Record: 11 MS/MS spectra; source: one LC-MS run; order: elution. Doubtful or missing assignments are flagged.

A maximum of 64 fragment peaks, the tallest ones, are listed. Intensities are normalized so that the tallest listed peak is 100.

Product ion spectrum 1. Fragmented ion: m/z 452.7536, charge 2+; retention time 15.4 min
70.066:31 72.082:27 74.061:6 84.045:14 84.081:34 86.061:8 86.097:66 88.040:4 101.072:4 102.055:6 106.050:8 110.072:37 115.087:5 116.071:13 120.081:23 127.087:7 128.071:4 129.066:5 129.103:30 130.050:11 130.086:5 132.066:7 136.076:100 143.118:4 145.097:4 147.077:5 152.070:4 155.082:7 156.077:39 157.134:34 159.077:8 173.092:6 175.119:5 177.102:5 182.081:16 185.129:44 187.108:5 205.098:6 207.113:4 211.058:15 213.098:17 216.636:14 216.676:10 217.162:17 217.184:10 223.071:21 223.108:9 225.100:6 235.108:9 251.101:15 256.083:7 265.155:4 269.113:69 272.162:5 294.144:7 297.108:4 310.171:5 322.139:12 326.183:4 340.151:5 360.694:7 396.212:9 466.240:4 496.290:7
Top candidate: IASHGIIGH
Reliability: 50%
Alternative assignments: IASHGLIGH, probability 50%
Leucine and isoleucine cannot be told apart here.
Fragment annotation under the best match: 156.077 [y1], 213.098 [y2], 326.183 [y3], 496.290 [y5], 360.694 [y7++], 396.212 [y8++], 185.129 [b2], 272.162 [b3], 466.240 [b5], 157.134 [a2], 86.097 [immonium L/I], 110.072 [immonium H]

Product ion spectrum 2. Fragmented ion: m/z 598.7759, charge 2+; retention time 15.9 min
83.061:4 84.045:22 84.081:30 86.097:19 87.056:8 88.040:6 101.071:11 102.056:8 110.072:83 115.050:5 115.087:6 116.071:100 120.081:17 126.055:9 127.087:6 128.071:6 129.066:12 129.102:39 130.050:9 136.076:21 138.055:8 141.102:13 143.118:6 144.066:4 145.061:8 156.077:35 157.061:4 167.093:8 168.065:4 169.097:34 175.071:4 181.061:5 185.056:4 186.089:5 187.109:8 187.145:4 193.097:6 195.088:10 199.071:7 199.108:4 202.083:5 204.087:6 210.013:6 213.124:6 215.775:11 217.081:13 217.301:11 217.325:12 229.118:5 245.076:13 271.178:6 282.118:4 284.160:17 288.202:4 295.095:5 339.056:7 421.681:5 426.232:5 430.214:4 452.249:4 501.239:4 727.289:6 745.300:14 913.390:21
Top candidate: DEENKEPAPAP
Reliability: 98%
Mods: none | Precursor error: +1.3 ppm | Explained intensity: 40% | Bonds covered: 6 of 10 | Taxon: Hermetia illucens
Fragment annotation: 116.071 [y1], 187.109 [y2], 284.160 [y3], 452.249 [y5], 245.076 [b2], 745.300 [b6], 421.681 [b7++], 913.390 [b8], 169.097 [y2-H2O], 727.289 [b6-H2O], 88.040 [a1], 217.081 [a2], 426.232 [internal KEPA], 84.045 [immonium E-H2O], 84.081 [immonium K-NH3], 87.056 [immonium N], 102.056 [immonium E]

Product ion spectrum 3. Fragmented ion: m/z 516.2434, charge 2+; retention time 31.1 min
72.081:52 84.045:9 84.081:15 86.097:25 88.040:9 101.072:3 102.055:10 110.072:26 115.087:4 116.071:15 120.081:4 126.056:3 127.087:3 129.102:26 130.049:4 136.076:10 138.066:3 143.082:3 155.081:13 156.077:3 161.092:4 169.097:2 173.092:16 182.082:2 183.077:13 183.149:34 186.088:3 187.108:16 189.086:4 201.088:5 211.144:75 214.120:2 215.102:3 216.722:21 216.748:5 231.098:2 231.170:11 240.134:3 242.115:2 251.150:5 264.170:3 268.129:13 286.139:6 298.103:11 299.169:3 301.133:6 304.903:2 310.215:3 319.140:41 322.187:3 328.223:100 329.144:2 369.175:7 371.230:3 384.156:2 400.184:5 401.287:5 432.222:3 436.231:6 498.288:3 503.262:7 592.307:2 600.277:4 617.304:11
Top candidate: EADVNAIHY
Reliability: 98%
Mods: none | Precursor error: +0.3 ppm | Explained intensity: 39% | Bonds covered: 6 of 8 | Taxon: Hermetia illucens
Fragment annotation: 182.082 [y1], 319.140 [y2], 432.222 [y3], 503.262 [y4], 617.304 [y5], 201.088 [b2], 301.133 [y2-H2O], 600.277 [y5-NH3], 183.077 [b2-H2O], 298.103 [b3-H2O], 102.055 [a1], 173.092 [a2], 286.139 [internal ADV], 299.169 [internal NAI], 322.187 [internal AIH], 329.144 [internal DVN], 400.184 [internal ADVN], 436.231 [internal NAIH], 72.081 [immonium V], 84.045 [immonium E-H2O], 86.097 [immonium L/I], 88.040 [immonium D], 110.072 [immonium H], 136.076 [immonium Y]

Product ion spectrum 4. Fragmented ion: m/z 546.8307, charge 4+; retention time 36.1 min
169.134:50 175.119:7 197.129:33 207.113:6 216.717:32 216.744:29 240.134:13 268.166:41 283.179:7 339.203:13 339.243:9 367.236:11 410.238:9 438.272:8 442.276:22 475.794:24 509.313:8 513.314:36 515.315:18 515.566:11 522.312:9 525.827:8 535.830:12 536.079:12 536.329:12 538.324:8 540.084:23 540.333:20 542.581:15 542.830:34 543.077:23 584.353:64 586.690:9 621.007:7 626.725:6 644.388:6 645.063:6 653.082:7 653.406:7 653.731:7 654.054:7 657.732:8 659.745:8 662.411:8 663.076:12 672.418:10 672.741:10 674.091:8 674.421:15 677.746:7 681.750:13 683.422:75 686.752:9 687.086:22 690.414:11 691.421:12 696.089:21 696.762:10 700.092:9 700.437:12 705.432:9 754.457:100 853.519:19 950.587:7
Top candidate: unidentified

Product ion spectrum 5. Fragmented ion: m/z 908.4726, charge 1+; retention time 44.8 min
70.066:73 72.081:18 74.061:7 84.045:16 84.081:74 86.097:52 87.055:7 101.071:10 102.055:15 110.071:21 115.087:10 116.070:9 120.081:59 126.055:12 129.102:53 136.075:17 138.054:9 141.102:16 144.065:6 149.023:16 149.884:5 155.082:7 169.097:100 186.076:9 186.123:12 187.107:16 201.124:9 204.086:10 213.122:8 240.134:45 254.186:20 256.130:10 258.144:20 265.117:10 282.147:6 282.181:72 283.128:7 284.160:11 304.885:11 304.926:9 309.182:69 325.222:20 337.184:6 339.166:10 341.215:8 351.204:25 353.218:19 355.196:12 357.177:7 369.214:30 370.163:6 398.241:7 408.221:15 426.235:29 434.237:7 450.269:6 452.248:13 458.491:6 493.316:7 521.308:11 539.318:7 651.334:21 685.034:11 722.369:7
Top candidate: SVAPAISTY
Reliability: 90%
Mods: none | Precursor error: +0.2 ppm | Explained intensity: 40% | Bonds covered: 6 of 8
Fragment annotation: 283.128 [y2], 370.163 [y3], 651.334 [y6], 722.369 [y7], 187.107 [b2], 258.144 [b3], 355.196 [b4], 426.235 [b5], 539.318 [b6], 265.117 [y2-H2O], 337.184 [b4-H2O], 408.221 [b5-H2O], 521.308 [b6-H2O], 398.241 [a5], 240.134 [internal APA], 282.181 [internal PAI], 353.218 [internal APAI], 369.214 [internal PAIS], 70.066 [immonium P], 72.081 [immonium V], 74.061 [immonium T], 86.097 [immonium L/I], 136.075 [immonium Y]

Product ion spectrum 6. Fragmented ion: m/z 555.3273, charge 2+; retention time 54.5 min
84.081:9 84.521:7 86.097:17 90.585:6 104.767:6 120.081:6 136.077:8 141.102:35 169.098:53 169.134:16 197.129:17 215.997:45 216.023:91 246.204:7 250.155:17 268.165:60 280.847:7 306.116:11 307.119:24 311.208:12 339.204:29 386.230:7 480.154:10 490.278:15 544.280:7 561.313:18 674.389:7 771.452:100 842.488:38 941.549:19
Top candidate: APVAPIAPFAR
Reliability: 99%
Mods: none | Precursor error: +0.7 ppm | Explained intensity: 67% | Bonds covered: 6 of 10 | Taxon: Hermetia illucens
Fragment annotation: 490.278 [y4], 561.313 [y5], 674.389 [y6], 771.452 [y7], 386.230 [y7++], 842.488 [y8], 941.549 [y9], 169.098 [b2], 268.165 [b3], 339.204 [b4], 544.280 [y5-NH3], 250.155 [b3-H2O], 141.102 [a2], 311.208 [a4], 169.134 [internal PV-CO], 197.129 [internal PV], 86.097 [immonium L/I], 120.081 [immonium F]

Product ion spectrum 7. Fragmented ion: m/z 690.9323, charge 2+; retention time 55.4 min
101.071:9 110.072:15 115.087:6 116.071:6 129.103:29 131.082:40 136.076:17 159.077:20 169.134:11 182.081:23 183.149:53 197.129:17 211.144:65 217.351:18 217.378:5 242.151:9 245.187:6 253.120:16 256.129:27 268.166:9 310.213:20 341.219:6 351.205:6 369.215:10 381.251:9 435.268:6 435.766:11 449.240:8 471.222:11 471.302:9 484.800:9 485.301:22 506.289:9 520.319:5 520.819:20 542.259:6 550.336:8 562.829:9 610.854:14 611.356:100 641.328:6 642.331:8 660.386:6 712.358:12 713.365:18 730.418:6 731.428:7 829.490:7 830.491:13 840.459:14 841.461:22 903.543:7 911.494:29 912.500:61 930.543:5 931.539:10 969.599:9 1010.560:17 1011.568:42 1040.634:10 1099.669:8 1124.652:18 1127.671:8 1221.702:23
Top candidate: no peptide assigned

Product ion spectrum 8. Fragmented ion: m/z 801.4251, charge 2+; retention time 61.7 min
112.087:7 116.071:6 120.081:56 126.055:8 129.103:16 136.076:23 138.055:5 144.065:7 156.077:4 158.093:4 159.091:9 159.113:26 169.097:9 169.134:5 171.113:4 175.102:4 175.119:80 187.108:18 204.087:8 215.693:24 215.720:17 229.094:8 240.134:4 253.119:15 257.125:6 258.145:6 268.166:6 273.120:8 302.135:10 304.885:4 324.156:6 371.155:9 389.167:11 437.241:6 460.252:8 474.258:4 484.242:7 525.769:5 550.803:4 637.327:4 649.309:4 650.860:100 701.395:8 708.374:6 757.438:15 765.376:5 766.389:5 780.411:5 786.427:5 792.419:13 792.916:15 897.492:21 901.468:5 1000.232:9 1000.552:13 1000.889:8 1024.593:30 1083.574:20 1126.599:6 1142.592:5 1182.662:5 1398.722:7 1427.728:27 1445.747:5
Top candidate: SVDSLWGRLQGLDR
Reliability: 99%
Mods: none | Precursor error: +2.2 ppm | Explained intensity: 54% | Bonds covered: 7 of 13 | Taxon: Hermetia illucens
Fragment annotation: 175.119 [y1], 460.252 [y4], 701.395 [y6], 550.803 [y9++], 650.860 [y11++], 708.374 [y12++], 187.108 [b2], 302.135 [b3], 389.167 [b4], 1142.592 [b10], 1427.728 [b13], 158.093 [y1-NH3], 273.120 [y2-NH3], 897.492 [y8-NH3], 1083.574 [y9-NH3], 1398.722 [y12-NH3], 169.097 [b2-H2O], 371.155 [b4-H2O], 484.242 [b5-H2O], 159.113 [a2], 792.419 [prec-H2O++], 792.916 [prec-NH3++], 171.113 [internal GL], 112.087 [immonium R-NH3], 159.091 [immonium W]

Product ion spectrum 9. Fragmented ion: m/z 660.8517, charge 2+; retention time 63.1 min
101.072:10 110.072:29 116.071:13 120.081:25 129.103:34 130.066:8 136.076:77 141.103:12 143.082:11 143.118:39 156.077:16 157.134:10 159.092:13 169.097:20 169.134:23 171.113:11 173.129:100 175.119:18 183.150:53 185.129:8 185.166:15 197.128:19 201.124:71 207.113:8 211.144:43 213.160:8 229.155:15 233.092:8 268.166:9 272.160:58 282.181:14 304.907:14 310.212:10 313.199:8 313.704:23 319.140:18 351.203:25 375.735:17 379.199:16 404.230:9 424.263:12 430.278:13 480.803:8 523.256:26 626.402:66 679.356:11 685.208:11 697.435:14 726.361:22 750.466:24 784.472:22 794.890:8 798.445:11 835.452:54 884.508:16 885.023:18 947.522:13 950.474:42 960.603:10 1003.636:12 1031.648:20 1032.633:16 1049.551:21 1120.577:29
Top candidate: SIAVDGVRPPFY
Reliability: 98%
Mods: none | Precursor error: +1.1 ppm | Explained intensity: 37% | Bonds covered: 6 of 11 | Taxon: Hermetia illucens
Fragment annotation: 523.256 [y4], 679.356 [y5], 835.452 [y7], 950.474 [y8], 1049.551 [y9], 1120.577 [y10], 201.124 [b2], 272.160 [b3], 798.445 [b8], 173.129 [a2], 313.199 [internal GVR], 120.081 [immonium F], 136.076 [immonium Y]

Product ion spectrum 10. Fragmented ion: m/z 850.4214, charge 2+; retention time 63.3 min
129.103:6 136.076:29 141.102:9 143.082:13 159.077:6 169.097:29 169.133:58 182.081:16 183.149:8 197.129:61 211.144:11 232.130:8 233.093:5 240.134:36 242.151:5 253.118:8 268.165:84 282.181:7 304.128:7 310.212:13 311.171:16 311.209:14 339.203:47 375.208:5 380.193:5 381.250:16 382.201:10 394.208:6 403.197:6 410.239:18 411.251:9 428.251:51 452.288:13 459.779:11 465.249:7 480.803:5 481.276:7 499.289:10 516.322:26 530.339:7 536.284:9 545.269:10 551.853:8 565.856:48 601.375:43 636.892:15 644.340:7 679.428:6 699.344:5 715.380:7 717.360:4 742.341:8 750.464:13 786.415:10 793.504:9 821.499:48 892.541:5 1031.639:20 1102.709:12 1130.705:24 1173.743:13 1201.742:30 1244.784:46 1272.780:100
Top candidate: PAAAAYVAAPAAYSAYTA
Reliability: 60%
Alternative assignments: TAPAAAAYVAAPAAYSAY, probability 10%
The evidence is split between these peptides.
Fragment annotation under the best match: 169.097 [b2], 240.134 [b3], 311.171 [b4], 545.269 [b6], 644.340 [b7], 715.380 [b8], 786.415 [b9], 141.102 [a2], 136.076 [immonium Y]

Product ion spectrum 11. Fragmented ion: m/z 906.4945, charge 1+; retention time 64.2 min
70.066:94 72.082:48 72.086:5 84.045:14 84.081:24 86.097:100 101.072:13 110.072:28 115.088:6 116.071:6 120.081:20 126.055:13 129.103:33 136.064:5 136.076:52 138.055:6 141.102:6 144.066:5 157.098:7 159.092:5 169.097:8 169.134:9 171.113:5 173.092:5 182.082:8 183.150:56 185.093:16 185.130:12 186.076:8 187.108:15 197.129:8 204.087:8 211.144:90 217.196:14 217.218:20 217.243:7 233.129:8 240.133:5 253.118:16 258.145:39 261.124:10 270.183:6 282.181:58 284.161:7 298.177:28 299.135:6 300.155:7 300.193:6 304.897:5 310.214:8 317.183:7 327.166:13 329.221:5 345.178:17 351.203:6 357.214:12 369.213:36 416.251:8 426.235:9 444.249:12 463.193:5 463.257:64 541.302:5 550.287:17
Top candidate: KDISPLFS
Reliability: 85%
Alternative assignments: SAVVSYLPA, probability 10%
The evidence is split between these peptides.
Mods: none | Precursor error: +1.5 ppm | Explained intensity: 34% | Bonds covered: 4 of 7 | Taxon: Hermetia illucens
Fragment annotation under the best match: 253.118 [y2], 463.257 [y4], 550.287 [y5], 357.214 [b3], 444.249 [b4], 541.302 [b5], 426.235 [b4-H2O], 329.221 [a3], 416.251 [a4], 298.177 [internal ISP], 70.066 [immonium P], 84.081 [immonium K-NH3], 86.097 [immonium L/I], 120.081 [immonium F]

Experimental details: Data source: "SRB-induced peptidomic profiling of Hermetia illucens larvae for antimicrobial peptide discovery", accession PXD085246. Material from Hermetia illucens was analysed. The sample: material: whole larvae; time: fifth-instar larvae, 24 h after challenge; treatment: untreated control; extract: 8 M urea lysate, ultrafiltration filtrate (peptides). These are peptides measured without any protease digest. Run on Q Exactive HF-X, fragmented with HCD.